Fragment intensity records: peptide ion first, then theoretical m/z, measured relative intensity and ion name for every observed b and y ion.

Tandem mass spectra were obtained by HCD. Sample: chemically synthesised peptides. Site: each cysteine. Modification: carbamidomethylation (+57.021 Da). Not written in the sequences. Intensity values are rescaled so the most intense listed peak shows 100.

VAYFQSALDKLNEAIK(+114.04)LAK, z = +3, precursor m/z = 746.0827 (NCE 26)
147.113 8% = y1
171.113 33% = b2
218.150 7% = y2
331.234 6% = y3
334.176 36% = b3
481.245 10% = b4
500.793 2% = y8++
557.335 2% = y9++
562.293 4% = b10++
573.372 14% = y4
609.303 9% = b5
621.382 6% = y10++
675.856 4% = b12++
678.896 12% = y11++
686.456 10% = y5
696.335 4% = b6
735.438 22% = y12++
757.493 14% = y6
767.372 4% = b7
770.956 32% = y13++
775.896 4% = b14++
814.473 97% = y14++
832.438 4% = b15++
878.502 85% = y15++
880.456 3% = b8
952.036 100% = y16++
953.507 10% = b16++
995.483 3% = b9
1000.579 15% = y8
1033.568 81% = y17++
1069.086 26% = y18++
1113.663 4% = y9
1123.578 3% = b10

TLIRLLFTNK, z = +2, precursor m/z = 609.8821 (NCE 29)
147.113 90% = y1
215.139 45% = b2
261.156 79% = y2
362.203 53% = y3
484.324 11% = b4
502.816 22% = y8++
509.272 40% = y4
597.408 21% = b5
622.356 8% = y5
710.492 95% = b6
735.440 9% = y6
857.561 100% = b7
891.541 9% = y7
958.608 87% = b8
1004.625 24% = y8
1072.651 75% = b9

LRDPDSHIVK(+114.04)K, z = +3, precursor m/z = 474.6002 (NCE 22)
147.113 1% = y1
369.735 7% = y5++
385.219 36% = b3
389.251 4% = y2
411.199 32% = b7++
413.251 100% = y6++
467.741 20% = b8++
488.319 27% = y3
517.275 3% = b9++
519.291 64% = y8++
576.804 1% = y9++
597.299 57% = b5
601.403 20% = y4
638.344 4% = b10++
684.331 6% = b6
821.390 3% = b7

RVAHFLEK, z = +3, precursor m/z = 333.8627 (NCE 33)
147.113 21% = y1
232.640 30% = b4++
256.177 12% = b2
276.155 12% = y2
306.174 12% = b5++
327.214 63% = b3
337.187 1% = y5++
389.239 9% = y3
464.273 100% = b4
536.308 5% = y4
611.341 11% = b5

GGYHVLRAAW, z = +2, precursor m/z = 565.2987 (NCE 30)
205.097 15% = y1
392.217 20% = b7++
415.172 32% = b4
426.746 100% = y7++
427.735 16% = b8++
463.254 59% = b9++
503.272 16% = y4
508.277 30% = y8++
514.241 24% = b5
536.788 12% = y9++
616.357 62% = y5
627.325 6% = b6
715.425 73% = y6
783.426 6% = b7
852.484 25% = y7
925.500 19% = b9

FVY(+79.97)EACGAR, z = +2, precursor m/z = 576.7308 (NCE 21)
175.119 6% = y1
247.144 34% = b2
303.178 8% = y3
453.662 2% = y7++
463.208 11% = y4
490.174 10% = b3
503.197 21% = y8++
534.245 13% = y5
619.216 7% = b4
663.288 14% = y6
690.253 4% = b5
850.284 3% = b6
906.318 100% = y7
907.306 13% = b7
978.343 3% = b8
1005.386 4% = y8

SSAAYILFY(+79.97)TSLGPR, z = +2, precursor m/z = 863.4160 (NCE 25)
246.108 7% = b3
272.172 6% = y2
317.146 17% = b4
329.193 25% = y3
442.277 3% = y4
480.209 28% = b5
529.309 6% = y5
567.273 2% = y9++
593.293 19% = b6
630.357 11% = y6
705.347 2% = y11++
706.377 7% = b7
873.387 32% = y7
1020.455 74% = y8
1133.539 100% = y9
1246.623 41% = y10
1409.687 15% = y11

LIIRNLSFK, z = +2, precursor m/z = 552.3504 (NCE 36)
147.113 80% = y1
227.175 26% = b2
294.181 47% = y2
305.705 2% = b5++
362.247 3% = b6++
381.213 20% = y3
405.763 2% = b7++
439.266 8% = y7++
494.297 3% = y4
495.808 17% = y8++
496.361 10% = b4
608.340 7% = y5
610.404 33% = b5
723.488 29% = b6
764.441 16% = y6
810.520 100% = b7
877.525 70% = y7
957.588 45% = b8
990.609 18% = y8

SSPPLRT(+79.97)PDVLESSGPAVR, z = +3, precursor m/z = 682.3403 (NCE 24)
175.071 19% = b2
175.119 14% = y1
442.277 24% = y4
458.248 10% = y9++
499.299 43% = y5
565.766 14% = b10++
586.331 38% = y6
613.822 24% = y12++
622.308 24% = b11++
673.363 100% = y7
686.829 24% = b12++
802.405 86% = y8
838.922 10% = y15++
887.448 81% = y16++
915.489 29% = y9
935.975 86% = y17++
1014.558 10% = y10
1130.524 19% = b10

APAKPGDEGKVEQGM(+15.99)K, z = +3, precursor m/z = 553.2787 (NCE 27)
147.113 4% = y1
169.097 15% = b2
240.134 10% = b3
351.170 4% = y3
354.173 2% = y6++
368.229 13% = b4
418.221 3% = y7++
446.731 26% = y8++
476.248 12% = b10++
511.253 32% = y9++
525.783 10% = b11++
590.304 7% = b12++
597.277 2% = y11++
608.271 11% = y5
637.330 24% = b7
645.803 100% = y12++
654.333 1% = b13++
682.844 3% = b14++
707.339 19% = y6
709.851 14% = y13++
745.369 40% = y14++
756.362 7% = b15++
766.373 14% = b8
793.896 12% = y15++
823.394 5% = b9
892.456 2% = y8
951.489 2% = b10
1290.599 2% = y12

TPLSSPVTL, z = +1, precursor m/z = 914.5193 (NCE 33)
199.108 42% = b2
233.150 55% = y2
312.192 59% = b3
332.218 5% = y3
399.224 40% = b4
429.271 100% = y4
486.256 43% = b5
516.303 18% = y5
583.309 8% = b6
603.335 2% = y6
682.377 20% = b7
783.425 5% = b8
813.472 9% = y8

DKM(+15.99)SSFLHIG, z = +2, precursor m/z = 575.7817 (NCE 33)
189.123 31% = y2
244.129 55% = b2
326.182 58% = y3
391.165 13% = b3
439.266 10% = y4
478.197 5% = b4
481.724 100% = b8++
518.268 21% = y9++
538.266 15% = b9++
565.229 4% = b5
586.335 7% = y5
673.367 10% = y6
712.297 7% = b6
760.399 28% = y7
825.381 39% = b7
907.434 25% = y8
962.440 11% = b8

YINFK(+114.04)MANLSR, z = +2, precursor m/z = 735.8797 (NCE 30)
175.119 7% = y1
262.151 15% = y2
277.155 30% = b2
375.235 8% = y3
391.198 34% = b3
467.250 13% = y7++
489.278 23% = y4
538.266 5% = b4
540.785 29% = y8++
560.315 47% = y5
597.806 40% = y9++
654.348 8% = y10++
691.356 100% = y6
780.404 7% = b5
911.444 3% = b6
933.493 68% = y7
982.482 3% = b7
1080.562 53% = y8
1194.605 78% = y9
1209.609 2% = b9
1307.689 2% = y10

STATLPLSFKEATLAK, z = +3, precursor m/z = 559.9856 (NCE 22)
189.087 21% = b2
260.124 1% = b3
361.172 2% = b4
554.324 52% = y10++
602.850 24% = y11++
659.392 13% = y12++
709.916 37% = y13++
745.435 100% = y14++
795.959 2% = y15++